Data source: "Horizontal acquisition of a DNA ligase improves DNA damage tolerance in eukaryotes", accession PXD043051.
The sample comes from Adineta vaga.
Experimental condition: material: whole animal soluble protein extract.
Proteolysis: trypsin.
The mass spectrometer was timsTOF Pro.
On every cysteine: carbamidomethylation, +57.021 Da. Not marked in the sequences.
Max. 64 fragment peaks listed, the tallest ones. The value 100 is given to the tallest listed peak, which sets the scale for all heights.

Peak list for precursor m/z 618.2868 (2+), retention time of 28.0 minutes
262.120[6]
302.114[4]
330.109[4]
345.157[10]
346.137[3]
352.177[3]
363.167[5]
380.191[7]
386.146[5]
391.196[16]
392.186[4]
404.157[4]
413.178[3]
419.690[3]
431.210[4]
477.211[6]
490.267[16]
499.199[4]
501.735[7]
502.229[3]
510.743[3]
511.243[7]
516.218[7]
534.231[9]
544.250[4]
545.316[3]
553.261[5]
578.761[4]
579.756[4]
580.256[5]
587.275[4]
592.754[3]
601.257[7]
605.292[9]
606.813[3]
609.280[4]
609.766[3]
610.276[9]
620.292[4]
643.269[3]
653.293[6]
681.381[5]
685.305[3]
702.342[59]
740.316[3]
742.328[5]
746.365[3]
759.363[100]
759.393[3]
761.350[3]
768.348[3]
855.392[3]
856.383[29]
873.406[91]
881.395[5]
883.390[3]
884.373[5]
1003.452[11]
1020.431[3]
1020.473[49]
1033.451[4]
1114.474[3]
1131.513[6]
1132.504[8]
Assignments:
y3	391.196
y4	490.267
y5	605.292
y6	702.342
y7	759.363
y7²⁺	380.191
y8	873.406
y9	1020.473
y9²⁺	510.743
b3	363.167
b4	477.211
b5	534.231
y5-H2O	587.275
y7-NH3	742.328
y8-H2O	855.392
y8-NH3	856.383
y9-NH3	1003.452
y9-H2O²⁺	501.735
y9-NH3²⁺	502.229
b3-H2O	345.157
b3-NH3	346.137
b5-H2O	516.218
p-H2O²⁺	609.280
p-NH3²⁺	609.766
FN internal	262.120
Peptide: NTFNGPDVTDR (near certain)
Modifications: none | Chemical formula: C51H78N16O20 | Matched intensity: 74% | Cleavages seen: 7 of 10 | Observed mass: 1234.559 Da